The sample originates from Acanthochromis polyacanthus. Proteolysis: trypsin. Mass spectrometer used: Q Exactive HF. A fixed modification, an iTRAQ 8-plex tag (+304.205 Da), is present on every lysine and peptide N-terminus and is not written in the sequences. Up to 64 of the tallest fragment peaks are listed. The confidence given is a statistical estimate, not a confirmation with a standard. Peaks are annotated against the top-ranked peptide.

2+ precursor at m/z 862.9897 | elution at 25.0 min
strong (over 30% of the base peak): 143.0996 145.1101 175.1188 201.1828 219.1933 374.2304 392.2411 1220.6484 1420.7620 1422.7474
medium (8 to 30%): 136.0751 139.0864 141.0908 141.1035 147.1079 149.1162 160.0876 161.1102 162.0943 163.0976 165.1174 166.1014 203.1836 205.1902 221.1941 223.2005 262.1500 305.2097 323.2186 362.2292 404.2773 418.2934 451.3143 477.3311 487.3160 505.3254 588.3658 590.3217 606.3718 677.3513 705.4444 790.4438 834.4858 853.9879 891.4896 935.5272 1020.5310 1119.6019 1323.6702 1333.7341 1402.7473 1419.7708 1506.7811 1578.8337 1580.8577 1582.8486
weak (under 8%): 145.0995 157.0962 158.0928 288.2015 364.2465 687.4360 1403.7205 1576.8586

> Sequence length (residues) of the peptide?
Length: 14 residues.

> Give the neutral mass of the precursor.
1723.965 Da; that is (m/z − 1.00728) times 2.

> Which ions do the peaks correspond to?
[(1420.7620, "b12-17"), (392.2411, "b1"), (175.1188, "y1"), (1220.6484, "y12"), (891.4896, "y9"), (505.3254, "b2"), (1020.5310, "y10"), (1333.7341, "y13"), (305.2097, "intact tag"), (606.3718, "b3"), (1119.6019, "y11"), (677.3513, "y7"), (1419.7708, "b12-18"), (487.3160, "b2-18"), (477.3311, "a2"), (588.3658, "b3-18"), (705.4444, "b4"), (834.4858, "b5"), (935.5272, "b6"), (790.4438, "y8"), (853.9879, "parent-18^2"), (590.3217, "y6"), (687.4360, "b4-18"), (158.0928, "y1-17"), (364.2465, "a1"), (288.2015, "y2")]

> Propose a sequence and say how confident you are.
SITVQ[Deamidated]TISGTGSLR, probability 0.99

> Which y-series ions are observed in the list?
y1, y2, y6, y7, y8, y9, y10, y11, y12 and y13.

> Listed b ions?
b1, b2, b3, b4, b5 and b6.

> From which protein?
Aspartate aminotransferase (A0A3Q1GDW7), residues 124 to 137.

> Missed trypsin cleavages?
None were missed.